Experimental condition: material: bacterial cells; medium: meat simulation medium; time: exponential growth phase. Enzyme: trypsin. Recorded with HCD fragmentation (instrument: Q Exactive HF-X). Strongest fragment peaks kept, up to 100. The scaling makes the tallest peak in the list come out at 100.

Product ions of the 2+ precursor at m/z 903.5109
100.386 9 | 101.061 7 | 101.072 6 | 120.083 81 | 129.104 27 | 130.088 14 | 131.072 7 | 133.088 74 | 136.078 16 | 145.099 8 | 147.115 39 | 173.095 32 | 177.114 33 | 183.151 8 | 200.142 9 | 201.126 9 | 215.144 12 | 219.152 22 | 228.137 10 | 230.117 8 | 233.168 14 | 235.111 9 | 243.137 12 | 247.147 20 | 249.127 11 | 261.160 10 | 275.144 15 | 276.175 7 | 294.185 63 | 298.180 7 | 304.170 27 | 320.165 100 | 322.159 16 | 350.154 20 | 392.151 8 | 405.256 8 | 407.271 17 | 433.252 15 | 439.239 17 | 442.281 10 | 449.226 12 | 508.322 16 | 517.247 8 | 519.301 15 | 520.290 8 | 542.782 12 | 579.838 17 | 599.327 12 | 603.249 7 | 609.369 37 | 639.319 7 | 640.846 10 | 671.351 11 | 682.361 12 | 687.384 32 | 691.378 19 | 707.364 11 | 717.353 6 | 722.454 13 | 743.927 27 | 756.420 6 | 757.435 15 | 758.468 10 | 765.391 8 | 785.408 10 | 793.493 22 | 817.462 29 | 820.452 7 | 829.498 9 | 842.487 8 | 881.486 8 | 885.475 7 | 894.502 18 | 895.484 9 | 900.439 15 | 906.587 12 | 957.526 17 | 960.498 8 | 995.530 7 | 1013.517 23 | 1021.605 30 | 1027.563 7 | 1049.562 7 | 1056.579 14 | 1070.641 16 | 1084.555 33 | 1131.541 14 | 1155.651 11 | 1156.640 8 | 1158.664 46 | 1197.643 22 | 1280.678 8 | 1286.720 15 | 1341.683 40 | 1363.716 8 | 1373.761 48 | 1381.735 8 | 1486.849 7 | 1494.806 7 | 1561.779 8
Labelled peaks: y1 +K (147.115), y2 +F (294.185), y3 +L (407.271), y4 +T (508.322), y5 +T (609.369), y6 +I (722.454), y7 +A (793.493), y8 +I (906.587), y9 +D (1021.605), y10 +H (1158.664), y10^2 (579.838), y11 +Q (1286.720), y12 +S (1373.761), y12^2 (687.384), y13 +I (1486.849), y13^2 (743.927), y14^2 +F (817.462), b2 +TA (173.095), b3 +F (320.165), b4 +I (433.252), b7 +SQH (785.408), b8 +D (900.439), b9 +I (1013.517), b10 +A (1084.555), b10^2 (542.782), b11 +I (1197.643), b11^2 (599.327), y1-H2O (129.104), y1-NH3 (130.088), y2-H2O (276.175), b12-H2O (1280.678), b12-H2O^2 (640.846), b13-H2O (1381.735), b14-H2O (1494.806), a2 (145.099), a4 (405.256), precursor-H2O^2 (894.502), int(IS) (201.126), int(IT) (215.144), imm. Q (101.072), imm. F (120.083)
Hits:
1. TAFISQHDIAITTLFK - 99%
Modifications: none
Formula: C84H132N20O24
Mass error: +19.3 ppm
Backbone bonds with an ion: 14 of 15
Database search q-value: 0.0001
Residues the ladder does not order: T1-A2
Probable second peptide in the scan: FVGYPISEYLTNYNK [z=2] - b2 (247.147), y2 (261.160), b3 (304.170), y5 (639.319), y9 (1131.541), y11 (1341.683), y13 (1561.779)